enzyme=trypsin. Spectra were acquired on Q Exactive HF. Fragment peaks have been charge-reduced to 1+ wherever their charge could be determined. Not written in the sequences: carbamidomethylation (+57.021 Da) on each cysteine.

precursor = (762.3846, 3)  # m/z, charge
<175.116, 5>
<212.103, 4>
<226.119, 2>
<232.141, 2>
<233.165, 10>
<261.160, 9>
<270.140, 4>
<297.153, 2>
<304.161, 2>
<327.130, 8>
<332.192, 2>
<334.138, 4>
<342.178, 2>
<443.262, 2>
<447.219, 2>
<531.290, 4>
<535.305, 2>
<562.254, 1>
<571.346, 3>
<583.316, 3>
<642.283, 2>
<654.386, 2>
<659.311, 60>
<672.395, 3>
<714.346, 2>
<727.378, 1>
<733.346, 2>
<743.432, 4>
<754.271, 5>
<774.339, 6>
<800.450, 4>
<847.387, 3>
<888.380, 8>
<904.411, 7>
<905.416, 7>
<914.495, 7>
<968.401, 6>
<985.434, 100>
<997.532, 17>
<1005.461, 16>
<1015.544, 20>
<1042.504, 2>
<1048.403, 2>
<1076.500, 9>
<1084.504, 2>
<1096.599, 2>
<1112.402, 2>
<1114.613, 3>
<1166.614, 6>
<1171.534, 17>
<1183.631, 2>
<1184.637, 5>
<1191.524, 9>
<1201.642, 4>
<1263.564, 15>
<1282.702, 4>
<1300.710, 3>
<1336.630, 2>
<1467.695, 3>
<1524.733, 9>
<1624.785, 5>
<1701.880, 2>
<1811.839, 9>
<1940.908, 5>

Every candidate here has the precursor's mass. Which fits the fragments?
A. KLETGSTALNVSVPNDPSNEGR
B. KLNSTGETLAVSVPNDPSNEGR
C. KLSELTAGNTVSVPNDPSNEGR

KLSELTAGNTVSVPNDPSNEGR (C).

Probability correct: 99%
Assigned peaks:
- y1, 175.116
- internal PN, 212.103
- y2, 232.141
- internal PND, 327.130
- y5, 562.254
- b5, 571.346
- y6-NH3, 642.283
- b6-H2O, 654.386
- y6, 659.311
- b6, 672.395
- b7, 743.432
- y7, 774.339
- b8, 800.450
- y8, 888.380
- b9, 914.495
- y9-NH3, 968.401
- y9, 985.434
- b10-H2O, 997.532
- b10, 1015.544
- y10, 1084.504
- b11-H2O, 1096.599
- b11, 1114.613
- y11, 1171.534
- b12-H2O, 1183.631
- b12, 1201.642
- b13-H2O, 1282.702
- b13, 1300.710
- y14-H2O, 1467.695